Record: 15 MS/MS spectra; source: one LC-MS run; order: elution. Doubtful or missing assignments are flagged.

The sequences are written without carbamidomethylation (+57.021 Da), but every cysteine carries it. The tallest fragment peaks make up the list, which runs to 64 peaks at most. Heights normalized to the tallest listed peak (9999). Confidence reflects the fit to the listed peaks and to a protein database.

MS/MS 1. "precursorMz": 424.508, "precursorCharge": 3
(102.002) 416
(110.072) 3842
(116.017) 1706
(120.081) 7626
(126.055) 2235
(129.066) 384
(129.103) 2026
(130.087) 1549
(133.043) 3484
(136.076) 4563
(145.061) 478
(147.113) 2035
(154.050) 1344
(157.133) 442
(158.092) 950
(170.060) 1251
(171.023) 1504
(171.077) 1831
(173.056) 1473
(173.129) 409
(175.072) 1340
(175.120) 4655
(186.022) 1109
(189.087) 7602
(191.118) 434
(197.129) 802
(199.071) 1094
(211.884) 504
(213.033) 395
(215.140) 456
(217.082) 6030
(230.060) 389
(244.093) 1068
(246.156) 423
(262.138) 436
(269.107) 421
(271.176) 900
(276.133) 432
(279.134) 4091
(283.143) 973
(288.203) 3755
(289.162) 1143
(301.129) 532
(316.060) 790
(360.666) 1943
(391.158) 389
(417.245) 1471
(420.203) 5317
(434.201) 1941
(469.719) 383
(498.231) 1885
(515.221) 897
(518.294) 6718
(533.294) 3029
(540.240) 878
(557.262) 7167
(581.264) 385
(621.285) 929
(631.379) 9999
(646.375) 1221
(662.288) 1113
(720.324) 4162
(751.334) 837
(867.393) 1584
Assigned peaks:
y1 +R 175.12
y2 +N 289.16
y3 +M 420.20
y4 +H 557.26
y4 2+ 279.13
y5 +Y 720.32
y5 2+ 360.67
y6 +F 867.39
y6 2+ 434.20
y7 2+ +A 469.72
y8 2+ +G 498.23
y1-NH3 158.09
y4-NH3 540.24
a1 133.04
int GA 129.07
int DG-CO 145.06
int DG 173.06
int DGA 244.09
int HM 269.11
int GAF 276.13
int YH 301.13
int DGAF 391.16
imm H 110.07
imm F 120.08
imm Y 136.08
Proposed sequence: CDGAFYHMNR with an M+1 precursor
Confidence: 99%
Runners-up: none
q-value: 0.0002 | Order taken from the database: C1-D2

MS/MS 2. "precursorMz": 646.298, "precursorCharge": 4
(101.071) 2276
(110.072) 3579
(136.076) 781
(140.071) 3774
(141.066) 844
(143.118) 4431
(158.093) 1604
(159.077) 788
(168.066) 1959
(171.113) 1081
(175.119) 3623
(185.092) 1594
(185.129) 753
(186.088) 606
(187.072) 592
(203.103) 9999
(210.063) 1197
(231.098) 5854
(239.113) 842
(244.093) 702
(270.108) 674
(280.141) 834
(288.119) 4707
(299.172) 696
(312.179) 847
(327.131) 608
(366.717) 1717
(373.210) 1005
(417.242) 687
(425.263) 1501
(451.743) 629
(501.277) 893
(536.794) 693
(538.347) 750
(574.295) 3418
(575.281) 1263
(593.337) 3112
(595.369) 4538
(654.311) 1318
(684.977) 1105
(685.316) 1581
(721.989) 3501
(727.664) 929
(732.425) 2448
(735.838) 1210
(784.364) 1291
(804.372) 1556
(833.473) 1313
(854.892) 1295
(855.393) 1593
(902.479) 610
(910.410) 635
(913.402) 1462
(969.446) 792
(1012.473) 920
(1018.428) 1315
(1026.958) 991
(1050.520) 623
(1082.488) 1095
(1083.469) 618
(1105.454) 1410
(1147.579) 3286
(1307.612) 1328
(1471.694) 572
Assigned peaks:
y1 +R 175.12
y2 +H 312.18
y3 +I 425.26
y4 +I 538.35
y5 +G 595.37
y6 +H 732.43
y6 2+ 366.72
y7 +T 833.47
y7 2+ 417.24
y9 +GC 1050.52
y10 +P 1147.58
y10 2+ 574.30
y11 +C 1307.61
y11 2+ 654.31
y12 2+ +Y 735.84
y13 2+ +H 804.37
y14 2+ +T 854.89
y16 2+ +TQ 969.45
y17 2+ +D 1026.96
y17 3+ 684.98
y18 3+ +Q 727.66
y20 3+ +GL 784.36
b2 +TE 231.10
b3 +G 288.12
y1-NH3 158.09
y15-NH3 2+ 910.41
y18-NH3 2+ 1082.49
b3-H2O 270.11
b8-H2O 855.39
a2 203.10
int GL-CO 143.12
int EG-CO 159.08
int GL 171.11
int EG 187.07
int TH 239.11
int QD 244.09
int GLQ 299.17
imm Q 101.07
imm H 110.07
imm Y 136.08
y17 3+ isotope 685.32
Proposed sequence: TEGLQDTQTHYCPGCTHGIIHR with an M+1 precursor
Confidence: 99%
Runners-up: none
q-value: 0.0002 | Protein: Ferredoxin/flavodoxin oxidoreductase,beta subunit (CD630_01170, Q18CK7) | Order taken from the database: T1-E2, T7-Q8, G14-C15

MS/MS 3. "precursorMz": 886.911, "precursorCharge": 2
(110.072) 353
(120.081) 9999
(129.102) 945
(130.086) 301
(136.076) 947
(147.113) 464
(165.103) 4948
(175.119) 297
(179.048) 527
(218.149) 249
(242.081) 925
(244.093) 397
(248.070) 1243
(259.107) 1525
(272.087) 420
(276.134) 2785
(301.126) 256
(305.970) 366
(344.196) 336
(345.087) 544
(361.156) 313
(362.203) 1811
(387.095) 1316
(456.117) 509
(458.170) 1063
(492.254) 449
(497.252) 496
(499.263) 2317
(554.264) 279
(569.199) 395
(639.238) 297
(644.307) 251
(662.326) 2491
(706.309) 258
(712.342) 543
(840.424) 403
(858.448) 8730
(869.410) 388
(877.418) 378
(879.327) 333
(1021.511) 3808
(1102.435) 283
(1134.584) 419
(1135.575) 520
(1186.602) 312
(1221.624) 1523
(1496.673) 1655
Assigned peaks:
y1 +K 147.11
y2 +A 218.15
y4 +GS 362.20
y5 +H 499.26
y6 +Y 662.33
y8 +PV 858.45
y9 +Y 1021.51
y10 +L 1134.58
y11 +S 1221.62
y13 +N(deam)C 1496.67
b2 +FQ 276.13
y1-H2O 129.10
y1-NH3 130.09
y4-H2O 344.20
b2-NH3 259.11
int QN(deam) 244.09
int CS 248.07
int CSL 361.16
int PVYH 497.25
imm H 110.07
imm F 120.08
imm Y 136.08
Proposed sequence: FQN(deam)CSLYPVYHGSAK with an M+1 precursor
Confidence: 90%
Runners-up: none
Protein: Tetracycline resistance protein Tn5397 (tetM, Q188V1) | Order taken from the database: F1-Q2, N3-C4, P8-V9, G12-S13

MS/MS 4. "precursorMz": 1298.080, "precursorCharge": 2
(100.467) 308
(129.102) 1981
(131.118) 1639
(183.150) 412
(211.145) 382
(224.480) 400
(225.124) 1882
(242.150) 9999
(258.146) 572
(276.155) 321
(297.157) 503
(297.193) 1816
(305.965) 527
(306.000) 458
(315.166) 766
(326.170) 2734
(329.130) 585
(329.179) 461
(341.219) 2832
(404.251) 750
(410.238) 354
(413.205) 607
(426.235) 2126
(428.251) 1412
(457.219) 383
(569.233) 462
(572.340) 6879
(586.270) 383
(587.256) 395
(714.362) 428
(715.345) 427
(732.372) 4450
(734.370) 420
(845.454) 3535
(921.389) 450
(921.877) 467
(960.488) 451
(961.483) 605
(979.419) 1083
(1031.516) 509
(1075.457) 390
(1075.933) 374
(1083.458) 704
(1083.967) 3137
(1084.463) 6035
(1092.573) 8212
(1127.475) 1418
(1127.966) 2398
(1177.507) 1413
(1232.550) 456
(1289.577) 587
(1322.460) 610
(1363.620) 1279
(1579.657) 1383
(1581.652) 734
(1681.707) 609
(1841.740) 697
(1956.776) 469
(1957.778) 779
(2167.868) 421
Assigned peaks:
y2 +EK 276.16
y3 +K 404.25
y5 +PA 572.34
y6 +C 732.37
y7 +I 845.45
y8 +D 960.49
y9 +A 1031.52
y12 +GN(deam)C 1363.62
y15 +TGC 1681.71
y16 +C 1841.74
y17 +D 1956.78
y19 2+ +PL 1083.97
y20 2+ +S 1127.48
b2 +IQ 242.15
b3 +V 341.22
b4 +S 428.25
y1-H2O 129.10
y2-H2O 258.15
y6-H2O 714.36
y6-NH3 715.35
y19-NH3 2+ 1075.46
b2-NH3 225.12
b4-H2O 410.24
int PL-CO 183.15
int PL 211.15
int QVS-H2O 297.16
int PAK 297.19
int QVS 315.17
int PLD 326.17
int CPA 329.13
int SPLD 413.21
int PAKE 426.24
y8 isotope 961.48
y19 2+ isotope 1084.46
y17 isotope 1957.78
Proposed sequence: IQVSPLDCTGCGN(deam)CADICPAKEK with an M+1 precursor
Confidence: 85%
Runners-up: IQVSPLDCTGCGNCADICPAKEK with an M+2 precursor 5%
Either deamidation, or the instrument picked a heavier isotope.
Protein: Pyruvate:ferredoxin oxidoreductase (pfo, Q183B6) | Order taken from the database: I1-Q2, P5-L6, T9-C11, G12-C14, P19-A20, E22-K23

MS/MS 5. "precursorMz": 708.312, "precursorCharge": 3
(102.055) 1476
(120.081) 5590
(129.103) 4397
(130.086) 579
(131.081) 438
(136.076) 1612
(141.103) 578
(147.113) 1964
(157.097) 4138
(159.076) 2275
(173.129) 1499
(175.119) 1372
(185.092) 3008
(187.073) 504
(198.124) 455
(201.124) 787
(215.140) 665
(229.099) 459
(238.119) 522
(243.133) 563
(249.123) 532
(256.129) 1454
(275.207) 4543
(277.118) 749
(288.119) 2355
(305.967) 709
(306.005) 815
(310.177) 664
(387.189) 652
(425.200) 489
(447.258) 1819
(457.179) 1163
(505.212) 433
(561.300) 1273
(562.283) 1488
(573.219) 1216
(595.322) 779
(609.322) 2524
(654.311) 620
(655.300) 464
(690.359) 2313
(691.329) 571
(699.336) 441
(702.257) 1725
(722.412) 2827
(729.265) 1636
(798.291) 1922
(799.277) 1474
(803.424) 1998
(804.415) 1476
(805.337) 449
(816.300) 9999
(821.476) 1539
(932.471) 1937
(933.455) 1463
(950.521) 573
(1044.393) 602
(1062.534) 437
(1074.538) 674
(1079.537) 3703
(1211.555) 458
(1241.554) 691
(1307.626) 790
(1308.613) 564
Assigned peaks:
y1 +K 147.11
y2 +K 275.21
y4 +GN(deam) 447.26
y5 +N 561.30
y7 +LE 803.42
y8 +E 932.47
y9 +F 1079.54
y11 +PM 1307.63
b2 +SP 185.09
b3 +A 256.13
b6 +SDD 573.22
b7 +E 702.26
b8 +N 816.30
b10 +PM 1044.39
y1-H2O 129.10
y1-NH3 130.09
b3-H2O 238.12
b8-H2O 798.29
b8-NH3 799.28
a2 157.10
int AS-CO 131.08
int AS 159.08
int EL-CO 215.14
int PM 229.10
int EL 243.13
int FE-CO 249.12
int FE 277.12
int PMFE 505.21
imm E 102.06
imm F 120.08
Proposed sequence: SPASDDENPMFELENGN(deam)KK
Confidence: 40%
Runners-up: none

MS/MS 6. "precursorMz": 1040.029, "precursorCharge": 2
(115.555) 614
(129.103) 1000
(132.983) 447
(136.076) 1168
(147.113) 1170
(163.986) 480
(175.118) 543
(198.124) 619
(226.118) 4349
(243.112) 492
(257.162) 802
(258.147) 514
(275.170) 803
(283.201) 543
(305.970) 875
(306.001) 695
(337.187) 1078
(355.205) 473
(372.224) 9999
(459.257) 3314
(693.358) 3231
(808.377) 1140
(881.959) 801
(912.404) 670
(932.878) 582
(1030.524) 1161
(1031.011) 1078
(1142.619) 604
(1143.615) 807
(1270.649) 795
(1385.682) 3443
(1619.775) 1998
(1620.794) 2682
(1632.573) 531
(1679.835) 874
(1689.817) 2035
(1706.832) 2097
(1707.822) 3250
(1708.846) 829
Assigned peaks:
y1 +K 147.11
y2 +Q 275.17
y3 +P 372.22
y4 +S 459.26
y6 +AY 693.36
y7 +D 808.38
y15 2+ 881.96
b10 1142.62
b11 +Q 1270.65
b12 +D 1385.68
b14 +AY 1619.78
b15 +S 1706.83
y1-H2O 129.10
y2-H2O 257.16
y2-NH3 258.15
y3-NH3 355.21
b15-NH3 1689.82
prec-H2O 2+ 1030.52
prec-NH3 2+ 1031.01
int PQ-CO 198.12
int PQ 226.12
imm Y 136.08
b10 isotope 1143.62
b15 isotope 1707.82
Proposed sequence: VTDEVTREVLQDAYSPQK with an M+1 precursor
Confidence: 90%
Runners-up: none
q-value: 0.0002 | Protein: Spore coat protein (sipL, Q181G7) | Order taken from the database: V1-D3, E4-L10, A13-Y14

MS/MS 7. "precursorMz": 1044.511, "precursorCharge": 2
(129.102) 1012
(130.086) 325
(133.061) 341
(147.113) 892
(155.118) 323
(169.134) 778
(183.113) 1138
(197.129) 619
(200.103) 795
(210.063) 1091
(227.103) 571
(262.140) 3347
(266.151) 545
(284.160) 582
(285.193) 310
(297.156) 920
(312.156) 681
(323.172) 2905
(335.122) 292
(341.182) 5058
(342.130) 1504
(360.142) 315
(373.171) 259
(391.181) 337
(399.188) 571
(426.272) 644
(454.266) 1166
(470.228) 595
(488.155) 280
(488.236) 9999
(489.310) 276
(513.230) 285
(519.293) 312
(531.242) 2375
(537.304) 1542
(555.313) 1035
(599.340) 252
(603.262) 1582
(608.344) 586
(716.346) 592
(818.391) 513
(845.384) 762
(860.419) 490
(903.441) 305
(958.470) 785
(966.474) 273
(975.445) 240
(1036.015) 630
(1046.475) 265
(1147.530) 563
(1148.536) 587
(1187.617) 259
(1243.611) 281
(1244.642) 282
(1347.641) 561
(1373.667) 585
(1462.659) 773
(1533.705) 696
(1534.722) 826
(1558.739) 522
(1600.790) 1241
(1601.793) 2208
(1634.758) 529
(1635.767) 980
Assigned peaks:
y1 +K 147.11
y2 +D 262.14
y3 +E 391.18
y4 +P 488.24
y5 +D 603.26
y6 +I 716.35
y7 +E 845.38
y8 +L 958.47
y10 +TK 1187.62
y11 +C 1347.64
y12 +D 1462.66
y13 +A 1533.71
y14 +T 1634.76
b2 +(+26)-VG 183.11
b3 +T 284.16
b4 +G 341.18
b5 +L 454.27
b6 +T 555.31
b15 1600.79
y1-H2O 129.10
y1-NH3 130.09
y3-H2O 373.17
y4-H2O 470.23
b3-H2O 266.15
b4-H2O 323.17
b6-H2O 537.30
b7-H2O 608.34
a2 155.12
a5 426.27
int PE 227.10
int DPE 342.13
y13 isotope 1534.72
b15 isotope 1601.79
y14 isotope 1635.77
Proposed sequence: (+26)-VGTGLTADCTKLEIDPEDK
Confidence: 90%
Runners-up: none
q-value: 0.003 | Protein: Alpha-subunit of electron transfer flavoprotein (etfA1, Q188I8) | Order taken from the database: V1-G2, T10-K11

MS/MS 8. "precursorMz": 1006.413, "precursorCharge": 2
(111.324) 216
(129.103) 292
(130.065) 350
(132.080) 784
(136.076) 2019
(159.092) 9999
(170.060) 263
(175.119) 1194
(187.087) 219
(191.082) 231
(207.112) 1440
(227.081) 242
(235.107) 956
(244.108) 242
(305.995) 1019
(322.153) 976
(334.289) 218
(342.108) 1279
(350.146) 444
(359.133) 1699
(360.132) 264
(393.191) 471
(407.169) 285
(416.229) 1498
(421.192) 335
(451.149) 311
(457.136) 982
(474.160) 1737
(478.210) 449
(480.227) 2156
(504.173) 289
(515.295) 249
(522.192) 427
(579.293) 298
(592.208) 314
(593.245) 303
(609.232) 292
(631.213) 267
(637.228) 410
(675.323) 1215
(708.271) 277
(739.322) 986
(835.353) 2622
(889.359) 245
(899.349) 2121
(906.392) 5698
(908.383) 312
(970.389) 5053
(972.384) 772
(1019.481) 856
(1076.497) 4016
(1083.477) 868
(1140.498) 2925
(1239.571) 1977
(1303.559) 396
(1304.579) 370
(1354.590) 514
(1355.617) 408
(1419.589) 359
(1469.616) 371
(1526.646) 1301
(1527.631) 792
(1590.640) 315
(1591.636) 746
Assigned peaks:
y1 +R 175.12
y2 +M(ox) 322.15
y3 +A 393.19
y4 +S 480.23
y5 +V 579.29
y6 +C 739.32
y7 +C 899.35
y8 +A 970.39
y9 +I 1083.48
y10 +G 1140.50
y11 +Y 1303.56
y14 +GDD 1590.64
b2 +AY 235.11
b3 +W 421.19
b4 +G 478.21
b5 +D 593.25
b6 +D 708.27
y4-CH4SO 416.23
y5-CH4SO 515.30
y6-CH4SO 675.32
y7-CH4SO 835.35
y8-CH4SO 906.39
y9-CH4SO 1019.48
y10-CH4SO 1076.50
y11-CH4SO 1239.57
y12-CH4SO 1354.59
y13-CH4SO 1469.62
y14-CH4SO 1526.65
a2 207.11
int WG 244.11
int WGD 359.13
int YWG 407.17
int GDDY 451.15
int WGDD 474.16
imm Y 136.08
imm W 159.09
y14 isotope 1591.64
Proposed sequence: AYWGDDYGIACCVSAM(ox)R with an M+1 precursor
Confidence: 99%
Runners-up: none
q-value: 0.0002 | Protein: Formate acetyltransferase (plfB, Q189V5) | Order taken from the database: A1-Y2

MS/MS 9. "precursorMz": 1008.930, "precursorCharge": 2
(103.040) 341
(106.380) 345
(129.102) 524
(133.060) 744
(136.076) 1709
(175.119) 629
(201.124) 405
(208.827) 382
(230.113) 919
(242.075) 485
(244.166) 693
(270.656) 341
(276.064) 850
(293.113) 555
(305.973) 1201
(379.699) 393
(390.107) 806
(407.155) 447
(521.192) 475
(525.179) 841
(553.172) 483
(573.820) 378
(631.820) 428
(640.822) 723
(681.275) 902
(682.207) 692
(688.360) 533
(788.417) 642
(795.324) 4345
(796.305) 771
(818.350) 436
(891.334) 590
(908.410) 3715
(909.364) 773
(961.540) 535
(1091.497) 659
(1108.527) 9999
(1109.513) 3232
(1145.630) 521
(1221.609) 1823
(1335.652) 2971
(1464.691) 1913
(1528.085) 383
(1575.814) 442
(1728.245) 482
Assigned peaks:
y1 +R 175.12
y5 681.28
y6 +N 795.32
y7 +L 908.41
y9 +VT 1108.53
y10 +I 1221.61
y11 +N 1335.65
y12 +E 1464.69
b2 +N(deam)C 276.06
b4 +GG 390.11
b5 +Y 553.17
b6 +E 682.21
y9-NH3 1091.50
b8-H2O 891.33
a5 525.18
int VT 201.12
int YE 293.11
int YEN 407.16
imm Y 136.08
Proposed sequence: N(deam)CGGYENIVTLNNCMTR
Confidence: 99%
Runners-up: none
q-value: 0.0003 | Protein: PTS system, glucose-like IIBC component (CD630_30890, Q184S5) | Order taken from the database: N1-C2, V9-T10, N13-T16

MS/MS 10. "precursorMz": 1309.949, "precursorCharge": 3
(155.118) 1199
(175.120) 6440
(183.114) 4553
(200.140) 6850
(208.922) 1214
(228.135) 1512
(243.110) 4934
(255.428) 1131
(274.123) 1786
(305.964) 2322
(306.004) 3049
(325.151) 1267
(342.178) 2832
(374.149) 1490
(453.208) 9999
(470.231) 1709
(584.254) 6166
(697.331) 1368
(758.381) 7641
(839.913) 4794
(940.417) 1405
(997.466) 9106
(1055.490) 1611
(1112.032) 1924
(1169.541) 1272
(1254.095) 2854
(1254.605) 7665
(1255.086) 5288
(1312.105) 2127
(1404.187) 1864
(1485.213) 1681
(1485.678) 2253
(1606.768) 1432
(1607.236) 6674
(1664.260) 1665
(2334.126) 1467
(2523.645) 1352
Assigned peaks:
y1 +R 175.12
y6 758.38
y16 2+ 839.91
y18 2+ +WE 997.47
y23 2+ 1254.10
y27 2+ 1485.21
y29 2+ +NE 1606.77
b2 +QV 228.14
b3 +N 342.18
b4 +Q 470.23
b3-NH3 325.15
b4-NH3 453.21
b5-NH3 584.25
b6-NH3 697.33
b8-NH3 940.42
a2 200.14
int NQ 243.11
int NQM 374.15
y23 2+ isotope 1254.61
Proposed sequence: QVNQMINEYALDGIDIDWEYPGSSASGITSRPQDR with an M+2 precursor
Confidence: 55%
Runners-up: QVNQMIN(deam)EYALDGIDIDWEYPGSSASGITSRPQDR with an M+1 precursor 20%; QVNQMINEYALDGIDIDWEYPGSSASGITSRPQ(deam)DR with an M+1 precursor 10%
Either deamidation, or the instrument picked a heavier isotope.
Protein: Peroxiredoxin (cotE, Q18BV5)

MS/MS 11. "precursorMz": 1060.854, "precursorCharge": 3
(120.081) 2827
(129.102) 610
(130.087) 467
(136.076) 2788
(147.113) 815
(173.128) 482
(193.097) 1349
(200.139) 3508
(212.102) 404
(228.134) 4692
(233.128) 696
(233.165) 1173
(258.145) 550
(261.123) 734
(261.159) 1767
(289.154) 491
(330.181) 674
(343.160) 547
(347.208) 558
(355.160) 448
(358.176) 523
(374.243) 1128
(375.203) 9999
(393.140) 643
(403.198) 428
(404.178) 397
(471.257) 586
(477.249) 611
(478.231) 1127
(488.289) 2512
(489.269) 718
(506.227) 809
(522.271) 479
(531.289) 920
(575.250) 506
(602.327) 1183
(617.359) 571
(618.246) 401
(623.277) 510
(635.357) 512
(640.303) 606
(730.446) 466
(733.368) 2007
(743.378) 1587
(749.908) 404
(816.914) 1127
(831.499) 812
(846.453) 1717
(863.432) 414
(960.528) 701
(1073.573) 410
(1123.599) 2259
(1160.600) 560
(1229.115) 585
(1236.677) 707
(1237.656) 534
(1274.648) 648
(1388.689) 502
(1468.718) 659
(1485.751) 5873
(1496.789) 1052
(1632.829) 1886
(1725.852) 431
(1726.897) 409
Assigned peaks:
y1 +K 147.11
y4 +AGV 374.24
y5 +D 489.27
y6 +K 617.36
y7 +L 730.45
y8 +T 831.50
y9 +E 960.53
y10 +Y 1123.60
y11 +I 1236.68
y13 +PY 1496.79
y15 +DN 1725.85
y15 2+ 863.43
b4 393.14
b5 +I 506.23
y1-H2O 129.10
y1-NH3 130.09
y5-H2O 471.26
y21-NH3 2+ 1229.12
b6-H2O 575.25
a2 193.10
a5 478.23
int AGV 228.13
int GIS 258.15
int IDN 343.16
imm Y 136.08
Proposed sequence: GYDGISIQQTN(deam)YIDNPYIYETLKDAGVK with an M+1 precursor
Confidence: 50%
Runners-up: GYDGISIQQ(deam)TNYIDNPYIYETLKDAGVK with an M+1 precursor 15%; GYDGISIQ(deam)QTNYIDNPYIYETLKDAGVK with an M+1 precursor 15%; GYDGISIQQTNYIDNPYIYETLKDAGVK with an M+2 precursor 10%
Either deamidation, or the instrument picked a heavier isotope.

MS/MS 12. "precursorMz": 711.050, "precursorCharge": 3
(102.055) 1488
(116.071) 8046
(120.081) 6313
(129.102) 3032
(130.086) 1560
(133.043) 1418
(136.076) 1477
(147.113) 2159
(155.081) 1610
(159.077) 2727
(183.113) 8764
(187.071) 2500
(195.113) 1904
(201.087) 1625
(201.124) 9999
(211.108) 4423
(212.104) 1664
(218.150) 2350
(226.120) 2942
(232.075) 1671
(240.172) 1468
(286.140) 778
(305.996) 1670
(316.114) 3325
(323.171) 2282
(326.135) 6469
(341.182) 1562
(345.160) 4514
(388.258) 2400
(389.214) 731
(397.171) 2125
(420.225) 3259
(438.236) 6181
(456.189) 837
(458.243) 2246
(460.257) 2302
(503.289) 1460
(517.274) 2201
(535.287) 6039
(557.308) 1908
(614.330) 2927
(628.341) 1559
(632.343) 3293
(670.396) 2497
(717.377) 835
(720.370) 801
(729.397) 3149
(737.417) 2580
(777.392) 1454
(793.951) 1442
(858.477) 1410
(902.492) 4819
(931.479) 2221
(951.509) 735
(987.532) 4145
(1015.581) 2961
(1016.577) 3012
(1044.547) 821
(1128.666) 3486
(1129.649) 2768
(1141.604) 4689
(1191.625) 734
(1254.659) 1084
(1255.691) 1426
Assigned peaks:
y1 +K 147.11
y2 +A 218.15
y4 +GL 388.26
y5 +D 503.29
y7 +DV 717.38
y9 +GK 902.49
y10 +L 1015.58
y11 +L 1128.67
y1-H2O 129.10
y1-NH3 130.09
b2-H2O 211.11
b3-H2O 326.14
b4-H2O 397.17
a1 102.06
a2 201.12
int VDA 286.14
int DAE 316.11
int LCA 345.16
int LCAI 458.24
imm C(cam) 133.04
y10 isotope 1016.58
Proposed sequence: EVDAELCAILLGKDVDGLAK with an M+2 precursor
Confidence: 90%
Runners-up: none
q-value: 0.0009 | Protein: Alpha-subunit of electron transfer flavoprotein (etfA1, Q188I8) | Order taken from the database: E1-I9, G12-K13, D14-V15, G17-L18

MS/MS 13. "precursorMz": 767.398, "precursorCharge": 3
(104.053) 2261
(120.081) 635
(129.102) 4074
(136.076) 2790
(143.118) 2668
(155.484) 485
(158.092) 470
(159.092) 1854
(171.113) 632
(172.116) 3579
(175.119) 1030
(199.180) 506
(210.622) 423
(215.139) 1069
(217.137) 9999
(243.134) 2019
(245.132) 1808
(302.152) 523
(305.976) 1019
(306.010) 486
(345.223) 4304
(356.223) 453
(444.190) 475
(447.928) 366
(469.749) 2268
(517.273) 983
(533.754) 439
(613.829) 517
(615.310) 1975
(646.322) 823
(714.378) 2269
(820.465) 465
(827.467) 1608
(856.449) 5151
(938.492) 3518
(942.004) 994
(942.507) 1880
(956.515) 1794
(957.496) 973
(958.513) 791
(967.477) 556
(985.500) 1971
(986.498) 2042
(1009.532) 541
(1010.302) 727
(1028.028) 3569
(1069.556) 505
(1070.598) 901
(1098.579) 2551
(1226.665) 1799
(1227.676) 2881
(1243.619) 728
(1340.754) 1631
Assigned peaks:
y1 +R 175.12
y3 +GI 345.22
y5 +GD 517.27
y6 +E 646.32
y8 +PI 856.45
y9 +E 985.50
y10 +I 1098.58
y11 +K 1226.67
y11 2+ 613.83
b2 +ML 245.13
b3 +G 302.15
y1-NH3 158.09
y9-H2O 967.48
a2 217.14
int LG-CO 143.12
int LG 171.11
int IE-CO 215.14
int IE 243.13
int WGAE 444.19
imm M 104.05
imm W 159.09
y9 isotope 986.50
y11 isotope 1227.68
Proposed sequence: MLGDWGAEVIKIEPIEGDGIR with an M+2 precursor
Confidence: 99%
Runners-up: none
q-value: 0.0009 | Protein: (R)-2-hydroxy-4-methylpentanoate CoA-transferase (hadA, Q5U921) | Order taken from the database: M1-L2, D4-I10, P14-I15, G17-D18, G19-I20

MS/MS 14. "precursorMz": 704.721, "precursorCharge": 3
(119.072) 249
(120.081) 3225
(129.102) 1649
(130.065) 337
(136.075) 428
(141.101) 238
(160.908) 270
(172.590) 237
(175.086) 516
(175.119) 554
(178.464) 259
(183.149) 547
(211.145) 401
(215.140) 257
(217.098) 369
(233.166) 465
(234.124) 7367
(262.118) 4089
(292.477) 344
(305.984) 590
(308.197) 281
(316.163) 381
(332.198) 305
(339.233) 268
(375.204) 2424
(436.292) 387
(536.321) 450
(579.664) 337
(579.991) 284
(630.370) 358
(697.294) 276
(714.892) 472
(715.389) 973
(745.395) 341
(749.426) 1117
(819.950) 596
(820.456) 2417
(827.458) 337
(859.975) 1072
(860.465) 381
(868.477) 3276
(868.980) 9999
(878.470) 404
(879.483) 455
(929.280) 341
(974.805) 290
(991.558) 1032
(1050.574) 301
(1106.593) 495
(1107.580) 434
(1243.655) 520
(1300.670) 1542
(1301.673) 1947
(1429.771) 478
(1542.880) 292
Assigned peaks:
y1 +R 175.12
y4 +FTL 536.32
y6 +NV 749.43
y7 +E 878.47
y8 +L 991.56
y9 +D 1106.59
y10 +H 1243.66
y11 +G 1300.67
y12 2+ +K 714.89
y14 2+ +PI 819.95
y15 2+ +P 868.48
b2 +NF 262.12
b3 +I 375.20
y7-H2O 860.47
y15-NH3 2+ 859.98
a2 234.12
int IP-CO 183.15
int IP 211.15
int TL 215.14
int IPP 308.20
int PPIK 436.29
int PPIKGH 630.37
imm F 120.08
y12 2+ isotope 715.39
y14 2+ isotope 820.46
y15 2+ isotope 868.98
y11 isotope 1301.67
Proposed sequence: NFIPPIKGHDLENVFTLR with an M+2 precursor
Confidence: 99%
Runners-up: none
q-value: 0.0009 | Protein: Oxidoreductase (CD630_16230, Q186H7) | Order taken from the database: N1-F2, P5-I6, N13-V14, F15-L17

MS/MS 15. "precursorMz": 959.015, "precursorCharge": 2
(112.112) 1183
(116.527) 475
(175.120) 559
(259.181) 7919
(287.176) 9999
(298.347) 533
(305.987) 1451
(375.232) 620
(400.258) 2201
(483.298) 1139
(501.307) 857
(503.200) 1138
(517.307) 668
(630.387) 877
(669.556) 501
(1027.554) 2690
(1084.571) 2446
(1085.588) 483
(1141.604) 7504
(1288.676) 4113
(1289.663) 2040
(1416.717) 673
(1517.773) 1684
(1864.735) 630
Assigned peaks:
y1 +R 175.12
y3 +SL 375.23
y5 +AA 517.31
y6 +L 630.39
y10 1027.55
y11 +G 1084.57
y12 +G 1141.60
y13 +F 1288.68
y14 +Q 1416.72
y15 +T 1517.77
b2 +(+26)-FL 287.18
b3 +I 400.26
b4 +T 501.31
b4-H2O 483.30
a2 259.18
Proposed sequence: (+26)-FLITQFGGPNGELAASLR
Confidence: 80%
Runners-up: none

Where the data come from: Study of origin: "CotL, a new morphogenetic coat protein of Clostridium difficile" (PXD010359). This sample is of Clostridioides difficile 630 origin. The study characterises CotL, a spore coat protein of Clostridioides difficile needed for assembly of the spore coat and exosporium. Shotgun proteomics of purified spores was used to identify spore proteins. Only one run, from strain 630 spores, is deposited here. Recorded for this sample: strain: 630; material: spores; extract: total spore proteins, urea 8 M. Digest: trypsin. Precursors were fragmented using HCD; instrument: Q Exactive HF.